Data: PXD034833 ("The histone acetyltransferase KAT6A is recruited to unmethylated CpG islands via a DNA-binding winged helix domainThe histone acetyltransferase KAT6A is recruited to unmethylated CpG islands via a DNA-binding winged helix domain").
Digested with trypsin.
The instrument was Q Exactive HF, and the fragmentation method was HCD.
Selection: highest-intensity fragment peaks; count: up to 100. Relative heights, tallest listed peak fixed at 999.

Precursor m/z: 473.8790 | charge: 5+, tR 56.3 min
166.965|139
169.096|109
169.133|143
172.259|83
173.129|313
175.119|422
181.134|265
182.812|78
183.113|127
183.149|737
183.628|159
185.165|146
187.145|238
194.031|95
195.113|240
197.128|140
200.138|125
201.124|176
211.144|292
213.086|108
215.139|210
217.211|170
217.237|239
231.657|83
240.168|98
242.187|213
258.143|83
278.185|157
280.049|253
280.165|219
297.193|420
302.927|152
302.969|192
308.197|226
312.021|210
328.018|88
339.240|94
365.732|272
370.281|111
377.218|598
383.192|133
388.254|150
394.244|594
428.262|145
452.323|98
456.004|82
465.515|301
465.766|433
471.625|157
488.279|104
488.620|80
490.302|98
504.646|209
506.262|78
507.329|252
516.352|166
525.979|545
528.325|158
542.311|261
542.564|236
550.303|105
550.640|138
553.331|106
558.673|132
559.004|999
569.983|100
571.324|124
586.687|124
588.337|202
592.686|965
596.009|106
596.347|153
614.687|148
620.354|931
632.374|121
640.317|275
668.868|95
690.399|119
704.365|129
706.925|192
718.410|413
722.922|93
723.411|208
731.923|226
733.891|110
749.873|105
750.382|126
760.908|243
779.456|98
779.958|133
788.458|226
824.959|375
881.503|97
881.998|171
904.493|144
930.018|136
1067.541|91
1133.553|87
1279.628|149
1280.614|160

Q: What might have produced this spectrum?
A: KAPPIPLKLKPDYWSDKLQK
Chance of being right: 99%

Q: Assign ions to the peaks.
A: y3 +LQK (388.254), y4 +K (516.352), y6 +SD (718.410), y7 +W (904.493), y8 +Y (1067.541), y10 +PD (1279.628), y10^2+ (640.317), y11^2+ +K (704.365), y12^2+ +L (760.908), y13^2+ +K (824.959), y13^3+ (550.303), y14^2+ +L (881.503), y15^2+ +P (930.018), y15^3+ (620.354), y17^3+ +PI (690.399), b2 +KA (200.138), b3 +P (297.193), b4 +P (394.244), b5 +I (507.329), y2-NH3 (258.143), b2-NH3 (183.113), b3-NH3 (280.165), b4-NH3 (377.218), b5-NH3 (490.302), b13-NH3^2+ (722.922), internal-PPI (308.197), internal-PLK (339.240), internal-KLK (370.281), internal-IPLK (452.323), y13^3+ isotope (550.640), y14^2+ isotope (881.998)

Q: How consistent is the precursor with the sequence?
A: Computed m/z 473.8787, giving +0.7 ppm error.

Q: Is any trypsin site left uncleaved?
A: Yes, 3; the enzyme did not cut after K1, K8 and K17.

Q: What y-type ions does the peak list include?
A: y3, y4, y6, y7, y8, y10, y11, y12, y13, y14, y15 and y17.